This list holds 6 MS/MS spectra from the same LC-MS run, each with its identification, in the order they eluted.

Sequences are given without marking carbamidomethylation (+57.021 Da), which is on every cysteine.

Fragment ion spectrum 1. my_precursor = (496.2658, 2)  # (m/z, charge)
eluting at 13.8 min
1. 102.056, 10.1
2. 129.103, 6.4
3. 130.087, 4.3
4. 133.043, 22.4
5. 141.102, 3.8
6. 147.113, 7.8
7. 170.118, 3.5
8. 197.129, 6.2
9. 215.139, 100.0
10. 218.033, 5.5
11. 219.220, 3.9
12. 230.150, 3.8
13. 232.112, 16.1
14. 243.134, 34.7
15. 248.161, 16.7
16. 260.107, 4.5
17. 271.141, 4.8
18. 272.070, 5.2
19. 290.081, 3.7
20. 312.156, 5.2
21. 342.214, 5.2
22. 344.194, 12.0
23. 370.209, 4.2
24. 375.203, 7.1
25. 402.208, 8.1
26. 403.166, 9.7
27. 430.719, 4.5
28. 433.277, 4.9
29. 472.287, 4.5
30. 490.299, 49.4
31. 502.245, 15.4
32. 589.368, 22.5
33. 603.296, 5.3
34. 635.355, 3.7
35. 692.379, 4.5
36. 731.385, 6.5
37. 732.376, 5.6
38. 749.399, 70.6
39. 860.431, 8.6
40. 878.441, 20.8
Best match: LECVK[+114.0429]TK
Assignment confidence: 0.99
Error: +0.2 ppm; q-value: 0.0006
Fragment ions:
1. 102.056, 10.1 (Imm-E)
2. 129.103, 6.4 (y1-H2O+)
3. 130.087, 4.3 (y1-NH3+)
4. 133.043, 22.4 (Imm-C(cam))
5. 141.102, 3.8 (none)
6. 147.113, 7.8 (y1+)
7. 170.118, 3.5 (none)
8. 197.129, 6.2 (none)
9. 215.139, 100.0 (a2+)
10. 218.033, 5.5 (none)
11. 219.220, 3.9 (none)
12. 230.150, 3.8 (y2-H2O+)
13. 232.112, 16.1 (internal CV-CO)
14. 243.134, 34.7 (b2+)
15. 248.161, 16.7 (y2+)
16. 260.107, 4.5 (internal CV)
17. 271.141, 4.8 (none)
18. 272.070, 5.2 (internal EC-H2O)
19. 290.081, 3.7 (internal EC)
20. 312.156, 5.2 (none)
21. 342.214, 5.2 (internal VK[+114.0429])
22. 344.194, 12.0 (internal K[+114.0429]T)
23. 370.209, 4.2 (none)
24. 375.203, 7.1 (y5++)
25. 402.208, 8.1 (none)
26. 403.166, 9.7 (b3+)
27. 430.719, 4.5 (y6-H2O++)
28. 433.277, 4.9 (none)
29. 472.287, 4.5 (y3-H2O+)
30. 490.299, 49.4 (y3+)
31. 502.245, 15.4 (internal CVK[+114.0429])
32. 589.368, 22.5 (y4+)
33. 603.296, 5.3 (internal CVK[+114.0429]T)
34. 635.355, 3.7 (none)
35. 692.379, 4.5 (none)
36. 731.385, 6.5 (y5-H2O+)
37. 732.376, 5.6 (y5-NH3+)
38. 749.399, 70.6 (y5+)
39. 860.431, 8.6 (y6-H2O+)
40. 878.441, 20.8 (y6+)

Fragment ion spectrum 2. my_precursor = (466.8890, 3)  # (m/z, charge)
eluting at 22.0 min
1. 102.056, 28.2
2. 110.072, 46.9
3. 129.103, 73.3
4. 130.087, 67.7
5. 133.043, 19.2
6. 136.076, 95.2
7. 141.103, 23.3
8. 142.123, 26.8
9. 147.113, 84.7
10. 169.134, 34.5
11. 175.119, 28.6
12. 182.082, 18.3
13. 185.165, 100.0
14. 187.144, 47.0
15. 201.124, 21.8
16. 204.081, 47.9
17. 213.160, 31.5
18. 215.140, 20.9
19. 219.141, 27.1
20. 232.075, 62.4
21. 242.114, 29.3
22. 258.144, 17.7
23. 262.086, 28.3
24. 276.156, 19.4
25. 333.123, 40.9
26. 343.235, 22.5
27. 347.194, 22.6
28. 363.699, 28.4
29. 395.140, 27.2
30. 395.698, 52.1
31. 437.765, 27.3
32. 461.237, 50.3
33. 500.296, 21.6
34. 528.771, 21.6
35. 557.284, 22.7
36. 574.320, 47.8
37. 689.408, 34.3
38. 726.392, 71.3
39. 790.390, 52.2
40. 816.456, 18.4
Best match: LTCAYPEK[+114.0429]M[+15.9949]R
Assignment confidence: 0.90
Error: +1.4 ppm; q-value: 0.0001; Organism: Homo sapiens
Fragment ions:
1. 102.056, 28.2 (Imm-E)
2. 110.072, 46.9 (none)
3. 129.103, 73.3 (none)
4. 130.087, 67.7 (none)
5. 133.043, 19.2 (Imm-C(cam))
6. 136.076, 95.2 (Imm-Y)
7. 141.103, 23.3 (none)
8. 142.123, 26.8 (none)
9. 147.113, 84.7 (none)
10. 169.134, 34.5 (none)
11. 175.119, 28.6 (y1+)
12. 182.082, 18.3 (none)
13. 185.165, 100.0 (none)
14. 187.144, 47.0 (a2+)
15. 201.124, 21.8 (none)
16. 204.081, 47.9 (none)
17. 213.160, 31.5 (none)
18. 215.140, 20.9 (b2+)
19. 219.141, 27.1 (none)
20. 232.075, 62.4 (none)
21. 242.114, 29.3 (none)
22. 258.144, 17.7 (none)
23. 262.086, 28.3 (none)
24. 276.156, 19.4 (none)
25. 333.123, 40.9 (none)
26. 343.235, 22.5 (none)
27. 347.194, 22.6 (none)
28. 363.699, 28.4 (y5-CH4SO++)
29. 395.140, 27.2 (none)
30. 395.698, 52.1 (y5++)
31. 437.765, 27.3 (none)
32. 461.237, 50.3 (none)
33. 500.296, 21.6 (y3-CH4SO+)
34. 528.771, 21.6 (none)
35. 557.284, 22.7 (none)
36. 574.320, 47.8 (none)
37. 689.408, 34.3 (none)
38. 726.392, 71.3 (y5-CH4SO+)
39. 790.390, 52.2 (y5+)
40. 816.456, 18.4 (none)

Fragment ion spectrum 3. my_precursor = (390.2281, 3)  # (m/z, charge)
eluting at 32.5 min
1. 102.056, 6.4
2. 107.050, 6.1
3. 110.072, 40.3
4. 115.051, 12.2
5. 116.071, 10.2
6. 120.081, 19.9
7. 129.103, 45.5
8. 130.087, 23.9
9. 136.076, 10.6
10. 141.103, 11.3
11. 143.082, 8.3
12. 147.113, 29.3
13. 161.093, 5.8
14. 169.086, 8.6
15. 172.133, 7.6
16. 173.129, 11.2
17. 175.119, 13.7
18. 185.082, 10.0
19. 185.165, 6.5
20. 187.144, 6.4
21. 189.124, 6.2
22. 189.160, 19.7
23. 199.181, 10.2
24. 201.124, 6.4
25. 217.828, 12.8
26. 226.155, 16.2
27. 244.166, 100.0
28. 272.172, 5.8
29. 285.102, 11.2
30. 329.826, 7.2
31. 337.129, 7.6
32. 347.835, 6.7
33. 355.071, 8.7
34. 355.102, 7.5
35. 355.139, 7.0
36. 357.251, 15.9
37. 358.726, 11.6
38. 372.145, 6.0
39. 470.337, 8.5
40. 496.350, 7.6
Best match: NGK[+114.0429]GEVIIPK
Assignment confidence: 0.90
Error: +1.1 ppm; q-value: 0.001; Organism: Homo sapiens
Fragment ions:
1. 102.056, 6.4 (Imm-E)
2. 107.050, 6.1 (none)
3. 110.072, 40.3 (none)
4. 115.051, 12.2 (none)
5. 116.071, 10.2 (none)
6. 120.081, 19.9 (none)
7. 129.103, 45.5 (y1-H2O+)
8. 130.087, 23.9 (y1-NH3+)
9. 136.076, 10.6 (none)
10. 141.103, 11.3 (none)
11. 143.082, 8.3 (none)
12. 147.113, 29.3 (y1+)
13. 161.093, 5.8 (none)
14. 169.086, 8.6 (none)
15. 172.133, 7.6 (none)
16. 173.129, 11.2 (none)
17. 175.119, 13.7 (none)
18. 185.082, 10.0 (none)
19. 185.165, 6.5 (none)
20. 187.144, 6.4 (none)
21. 189.124, 6.2 (none)
22. 189.160, 19.7 (none)
23. 199.181, 10.2 (none)
24. 201.124, 6.4 (none)
25. 217.828, 12.8 (none)
26. 226.155, 16.2 (y2-H2O+)
27. 244.166, 100.0 (y2+)
28. 272.172, 5.8 (none)
29. 285.102, 11.2 (none)
30. 329.826, 7.2 (none)
31. 337.129, 7.6 (none)
32. 347.835, 6.7 (none)
33. 355.071, 8.7 (none)
34. 355.102, 7.5 (none)
35. 355.139, 7.0 (none)
36. 357.251, 15.9 (y3+)
37. 358.726, 11.6 (none)
38. 372.145, 6.0 (none)
39. 470.337, 8.5 (y4+)
40. 496.350, 7.6 (none)

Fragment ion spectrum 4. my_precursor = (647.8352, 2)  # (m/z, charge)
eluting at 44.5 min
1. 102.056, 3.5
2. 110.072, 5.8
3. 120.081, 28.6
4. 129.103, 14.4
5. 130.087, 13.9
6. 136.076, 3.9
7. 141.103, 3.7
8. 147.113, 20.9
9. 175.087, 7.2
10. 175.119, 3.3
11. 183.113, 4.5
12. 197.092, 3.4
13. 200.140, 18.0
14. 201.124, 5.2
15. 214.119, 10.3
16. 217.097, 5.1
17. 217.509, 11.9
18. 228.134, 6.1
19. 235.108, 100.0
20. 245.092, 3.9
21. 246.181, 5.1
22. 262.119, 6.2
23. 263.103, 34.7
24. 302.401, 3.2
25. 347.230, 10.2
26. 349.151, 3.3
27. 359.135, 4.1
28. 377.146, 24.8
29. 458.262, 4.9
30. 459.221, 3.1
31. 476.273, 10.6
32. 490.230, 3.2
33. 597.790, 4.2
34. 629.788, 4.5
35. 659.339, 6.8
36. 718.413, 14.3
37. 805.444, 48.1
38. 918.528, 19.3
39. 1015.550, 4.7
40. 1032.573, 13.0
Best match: DFNLSK[+114.0429]ETVK
Assignment confidence: 0.99
Error: -0.5 ppm; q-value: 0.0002; Organism: Homo sapiens
Fragment ions:
1. 102.056, 3.5 (Imm-E)
2. 110.072, 5.8 (none)
3. 120.081, 28.6 (Imm-F)
4. 129.103, 14.4 (y1-H2O+)
5. 130.087, 13.9 (y1-NH3+)
6. 136.076, 3.9 (none)
7. 141.103, 3.7 (none)
8. 147.113, 20.9 (y1+)
9. 175.087, 7.2 (none)
10. 175.119, 3.3 (none)
11. 183.113, 4.5 (internal LS-H2O)
12. 197.092, 3.4 (none)
13. 200.140, 18.0 (internal NL-CO)
14. 201.124, 5.2 (internal LS)
15. 214.119, 10.3 (none)
16. 217.097, 5.1 (none)
17. 217.509, 11.9 (none)
18. 228.134, 6.1 (internal NL)
19. 235.108, 100.0 (a2+)
20. 245.092, 3.9 (b2-H2O+)
21. 246.181, 5.1 (y2+)
22. 262.119, 6.2 (internal FN)
23. 263.103, 34.7 (b2+)
24. 302.401, 3.2 (none)
25. 347.230, 10.2 (y3+)
26. 349.151, 3.3 (a3+)
27. 359.135, 4.1 (b3-H2O+)
28. 377.146, 24.8 (b3+)
29. 458.262, 4.9 (y4-H2O+)
30. 459.221, 3.1 (internal SK[+114.0429]E)
31. 476.273, 10.6 (y4+)
32. 490.230, 3.2 (b4+)
33. 597.790, 4.2 (none)
34. 629.788, 4.5 (none)
35. 659.339, 6.8 (none)
36. 718.413, 14.3 (y5+)
37. 805.444, 48.1 (y6+)
38. 918.528, 19.3 (y7+)
39. 1015.550, 4.7 (y8-NH3+)
40. 1032.573, 13.0 (y8+)

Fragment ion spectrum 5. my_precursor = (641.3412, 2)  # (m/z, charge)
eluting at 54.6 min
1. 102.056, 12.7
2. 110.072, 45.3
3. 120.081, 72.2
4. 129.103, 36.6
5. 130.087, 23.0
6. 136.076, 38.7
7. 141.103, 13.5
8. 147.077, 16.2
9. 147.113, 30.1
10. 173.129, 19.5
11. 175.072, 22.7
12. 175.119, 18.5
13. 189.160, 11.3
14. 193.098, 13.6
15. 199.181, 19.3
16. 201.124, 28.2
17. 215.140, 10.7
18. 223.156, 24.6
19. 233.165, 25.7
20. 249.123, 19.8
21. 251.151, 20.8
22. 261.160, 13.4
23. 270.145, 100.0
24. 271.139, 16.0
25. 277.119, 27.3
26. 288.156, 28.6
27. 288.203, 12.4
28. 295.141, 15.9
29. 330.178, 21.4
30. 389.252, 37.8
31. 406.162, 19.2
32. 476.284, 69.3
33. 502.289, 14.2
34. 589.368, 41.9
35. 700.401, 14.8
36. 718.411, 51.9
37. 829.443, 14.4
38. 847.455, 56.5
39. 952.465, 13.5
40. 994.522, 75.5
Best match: SSIFEEISK[+114.0429]K
Assignment confidence: 0.99
Error: +5.2 ppm; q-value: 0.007; Organism: Homo sapiens
Fragment ions:
1. 102.056, 12.7 (Imm-E)
2. 110.072, 45.3 (none)
3. 120.081, 72.2 (Imm-F)
4. 129.103, 36.6 (y1-H2O+)
5. 130.087, 23.0 (y1-NH3+)
6. 136.076, 38.7 (none)
7. 141.103, 13.5 (none)
8. 147.077, 16.2 (a2+)
9. 147.113, 30.1 (y1+)
10. 173.129, 19.5 (internal SI-CO)
11. 175.072, 22.7 (b2+)
12. 175.119, 18.5 (none)
13. 189.160, 11.3 (none)
14. 193.098, 13.6 (none)
15. 199.181, 19.3 (none)
16. 201.124, 28.2 (internal SI)
17. 215.140, 10.7 (none)
18. 223.156, 24.6 (none)
19. 233.165, 25.7 (internal IF-CO)
20. 249.123, 19.8 (internal FE-CO)
21. 251.151, 20.8 (none)
22. 261.160, 13.4 (internal IF)
23. 270.145, 100.0 (b3-H2O+)
24. 271.139, 16.0 (none)
25. 277.119, 27.3 (internal FE)
26. 288.156, 28.6 (b3+)
27. 288.203, 12.4 (none)
28. 295.141, 15.9 (none)
29. 330.178, 21.4 (internal SK[+114.0429])
30. 389.252, 37.8 (y2+)
31. 406.162, 19.2 (internal FEE)
32. 476.284, 69.3 (y3+)
33. 502.289, 14.2 (none)
34. 589.368, 41.9 (y4+)
35. 700.401, 14.8 (y5-H2O+)
36. 718.411, 51.9 (y5+)
37. 829.443, 14.4 (y6-H2O+)
38. 847.455, 56.5 (y6+)
39. 952.465, 13.5 (none)
40. 994.522, 75.5 (y7+)

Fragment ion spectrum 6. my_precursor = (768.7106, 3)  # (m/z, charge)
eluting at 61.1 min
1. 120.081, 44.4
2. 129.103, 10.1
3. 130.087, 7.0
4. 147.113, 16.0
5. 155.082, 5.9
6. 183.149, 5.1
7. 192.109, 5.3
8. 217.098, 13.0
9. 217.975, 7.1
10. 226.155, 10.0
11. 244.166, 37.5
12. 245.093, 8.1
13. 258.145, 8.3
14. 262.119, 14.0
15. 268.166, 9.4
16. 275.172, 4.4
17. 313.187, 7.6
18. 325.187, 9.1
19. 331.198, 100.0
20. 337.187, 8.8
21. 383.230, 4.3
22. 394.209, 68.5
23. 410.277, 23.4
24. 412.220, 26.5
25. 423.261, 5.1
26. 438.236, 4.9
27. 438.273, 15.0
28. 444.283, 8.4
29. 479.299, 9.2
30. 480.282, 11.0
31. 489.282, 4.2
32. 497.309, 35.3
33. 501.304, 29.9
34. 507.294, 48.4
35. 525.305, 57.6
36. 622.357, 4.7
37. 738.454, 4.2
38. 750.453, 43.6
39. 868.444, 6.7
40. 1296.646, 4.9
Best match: FNSGTGM[+15.9949]VVVADK[+114.0429]TSELYQK
Assignment confidence: 0.90
Error: -0.2 ppm; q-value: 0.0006; Organism: Homo sapiens
Fragment ions:
1. 120.081, 44.4 (Imm-F)
2. 129.103, 10.1 (y1-H2O+)
3. 130.087, 7.0 (y1-NH3+)
4. 147.113, 16.0 (y1+)
5. 155.082, 5.9 (none)
6. 183.149, 5.1 (none)
7. 192.109, 5.3 (none)
8. 217.098, 13.0 (none)
9. 217.975, 7.1 (none)
10. 226.155, 10.0 (none)
11. 244.166, 37.5 (none)
12. 245.093, 8.1 (b2-NH3+)
13. 258.145, 8.3 (y2-NH3+)
14. 262.119, 14.0 (b2+)
15. 268.166, 9.4 (none)
16. 275.172, 4.4 (y2+)
17. 313.187, 7.6 (none)
18. 325.187, 9.1 (none)
19. 331.198, 100.0 (none)
20. 337.187, 8.8 (none)
21. 383.230, 4.3 (none)
22. 394.209, 68.5 (none)
23. 410.277, 23.4 (none)
24. 412.220, 26.5 (none)
25. 423.261, 5.1 (none)
26. 438.236, 4.9 (y3+)
27. 438.273, 15.0 (none)
28. 444.283, 8.4 (none)
29. 479.299, 9.2 (none)
30. 480.282, 11.0 (none)
31. 489.282, 4.2 (none)
32. 497.309, 35.3 (none)
33. 501.304, 29.9 (none)
34. 507.294, 48.4 (none)
35. 525.305, 57.6 (none)
36. 622.357, 4.7 (none)
37. 738.454, 4.2 (none)
38. 750.453, 43.6 (none)
39. 868.444, 6.7 (y7+)
40. 1296.646, 4.9 (y10+)

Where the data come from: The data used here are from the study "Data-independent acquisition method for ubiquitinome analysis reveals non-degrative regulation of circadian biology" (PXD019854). Organism(s): Homo sapiens. Sample details: strain: U2OS; material: cells; treatment: MG132 (proteasome inhibitor); dose: 10 µM; time: 4 h; medium: DMEM with 10% fetal bovine serum; extract: diGly (K-ε-GG) antibody enrichment; fraction: pool P1. The proteins had been digested by trypsin. Fragmentation: HCD; instrument: Q Exactive.